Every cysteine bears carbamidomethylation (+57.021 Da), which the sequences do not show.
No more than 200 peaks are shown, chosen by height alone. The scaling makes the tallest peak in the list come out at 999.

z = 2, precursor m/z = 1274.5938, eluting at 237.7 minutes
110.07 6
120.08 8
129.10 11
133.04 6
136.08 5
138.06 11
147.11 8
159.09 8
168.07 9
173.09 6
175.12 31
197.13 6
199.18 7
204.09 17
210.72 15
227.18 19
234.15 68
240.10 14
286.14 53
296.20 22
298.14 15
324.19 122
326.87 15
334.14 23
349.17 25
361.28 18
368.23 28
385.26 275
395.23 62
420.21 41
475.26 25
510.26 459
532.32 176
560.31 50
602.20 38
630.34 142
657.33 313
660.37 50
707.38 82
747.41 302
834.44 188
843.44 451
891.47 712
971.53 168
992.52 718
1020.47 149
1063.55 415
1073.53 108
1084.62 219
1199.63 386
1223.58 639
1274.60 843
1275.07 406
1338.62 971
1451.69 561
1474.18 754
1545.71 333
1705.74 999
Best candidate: (pyro)-QLVADFWCACDDIQGRPIADSK, high
Mods: cyclisation to pyroglutamate on the N-terminus; Calculated monoisotopic mass: 2547.1522 Da; Precursor mass error: +8.2 ppm; Cleavages seen: 14 of 21; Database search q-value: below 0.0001; Protein match: Elongation factor 1-gamma, putative (BN1205_007630, B9Q2T3); Location: 370-391; Taxon: Toxoplasma gondii
Assigned peaks: 1705.74 y_15, 510.26 b_5, 1199.63 y_11, 1545.71 y_14, 657.33 b_6, 1084.62 y_10, 971.53 y_9, 630.34 y_6, 324.19 b_3, 234.15 y_2, 395.23 b_4, 286.14 VAD internal, 420.21 y_4, 349.17 y_3, 334.14 ADF internal, 296.20 a_3, 129.10 y_1-H2O, 147.11 y_1, 120.08 imm(F), 159.09 imm(W), 133.04 imm(C(cam)), 197.13 a_2
Likely also present: LLFSTYLGEGPEANSCSSGPDSTLDCATGSSQFPIR (3+, m/z 1274.59): 175.12 y_1, 227.18 b_2, 385.26 y_3, 532.32 y_4, 747.41 y_6, 834.44 y_7, 891.47 y_8, 992.52 y_9, 1063.55 y_10, 1223.58 y_11, 1451.69 y_13

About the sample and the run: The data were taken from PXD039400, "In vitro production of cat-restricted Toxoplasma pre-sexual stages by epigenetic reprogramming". Species listed for the study: Homo sapiens and Toxoplasma gondii RH. Conditions of this sample: strain: RH AP2XII-1 mAID / AP2XI-2 mAID; material: infected human foreskin fibroblast cells; genotype: AP2XII-1 and AP2XI-2 conditional double knockdown (auxin-inducible degron); treatment: indole-3-acetic acid (AP2 depletion); time: 48 h; medium: DMEM with 10% fetal bovine serum. Protease used: trypsin. Note that the instrument was Q Exactive HF.